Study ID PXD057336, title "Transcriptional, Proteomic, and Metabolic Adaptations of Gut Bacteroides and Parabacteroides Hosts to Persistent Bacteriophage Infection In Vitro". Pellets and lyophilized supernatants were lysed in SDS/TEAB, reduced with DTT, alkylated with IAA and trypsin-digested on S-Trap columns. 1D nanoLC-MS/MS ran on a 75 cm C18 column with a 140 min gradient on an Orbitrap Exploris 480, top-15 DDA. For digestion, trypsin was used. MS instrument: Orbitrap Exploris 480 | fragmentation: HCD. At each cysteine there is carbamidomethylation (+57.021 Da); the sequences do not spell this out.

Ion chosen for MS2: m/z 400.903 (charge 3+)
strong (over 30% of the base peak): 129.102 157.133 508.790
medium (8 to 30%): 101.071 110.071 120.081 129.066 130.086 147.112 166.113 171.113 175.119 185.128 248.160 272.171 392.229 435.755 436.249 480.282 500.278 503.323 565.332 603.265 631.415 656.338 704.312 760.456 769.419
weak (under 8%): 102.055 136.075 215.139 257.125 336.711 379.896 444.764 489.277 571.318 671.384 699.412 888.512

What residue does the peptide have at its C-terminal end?
Lysine, written K.

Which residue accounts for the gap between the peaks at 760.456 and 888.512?
The gap comes to 128.056. The residue that fits is glutamine (Q), residue mass 128.059.

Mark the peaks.
508.79 [y10++] | 157.13 [a2] | 129.10 [y1-H2O] | 101.07 [immonium Q] | 147.11 [y1] | 248.16 [y2] | 436.25 [y8-NH3++] | 565.33 [y11++] | 185.13 [b2] | 760.46 [y7] | 130.09 [y1-NH3] | 435.76 [y8-H2O++] | 480.28 [y9++] | 769.42 [b8] | 631.42 [y6] | 129.07 [internal GA] | 171.11 [internal LG] | 503.32 [y5] | 500.28 [y10-NH3++] | 102.06 [immonium E] | 257.13 [internal GAQ] | 444.76 [y8++] | 888.51 [y8] | 215.14 [internal IT]

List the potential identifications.
#1 ALGAQEKAAITK 0.99